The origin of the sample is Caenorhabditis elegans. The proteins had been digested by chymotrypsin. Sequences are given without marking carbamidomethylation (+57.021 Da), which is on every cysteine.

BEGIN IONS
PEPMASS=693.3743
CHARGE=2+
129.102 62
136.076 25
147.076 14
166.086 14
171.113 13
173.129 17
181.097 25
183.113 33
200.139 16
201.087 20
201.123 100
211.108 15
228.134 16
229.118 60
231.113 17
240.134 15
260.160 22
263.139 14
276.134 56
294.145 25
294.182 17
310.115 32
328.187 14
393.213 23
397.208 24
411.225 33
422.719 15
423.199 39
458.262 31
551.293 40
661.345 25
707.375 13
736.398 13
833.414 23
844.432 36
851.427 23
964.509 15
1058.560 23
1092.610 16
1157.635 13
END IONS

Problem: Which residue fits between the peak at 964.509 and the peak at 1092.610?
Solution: A difference of 128.101 is observed; it matches lysine (K), residue mass 128.095.

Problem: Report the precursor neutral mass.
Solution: In daltons, 1384.734, from (m/z − 1.00728) × 2.

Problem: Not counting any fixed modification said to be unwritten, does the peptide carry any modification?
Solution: No.

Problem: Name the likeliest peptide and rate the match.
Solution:
  EVVTIHGDLKQF | near certain

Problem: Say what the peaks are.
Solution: [(166.086, "y1"), (294.145, "y2"), (707.375, "y6"), (844.432, "y7"), (422.719, "y7++"), (1058.560, "y9"), (1157.635, "y10"), (229.118, "b2"), (328.187, "b3"), (736.398, "b7"), (851.427, "b8"), (964.509, "b9"), (1092.610, "b10"), (276.134, "y2-H2O"), (211.108, "b2-H2O"), (411.225, "b4-H2O"), (833.414, "b8-H2O"), (201.123, "a2"), (310.115, "int HGD"), (423.199, "int IHGD")]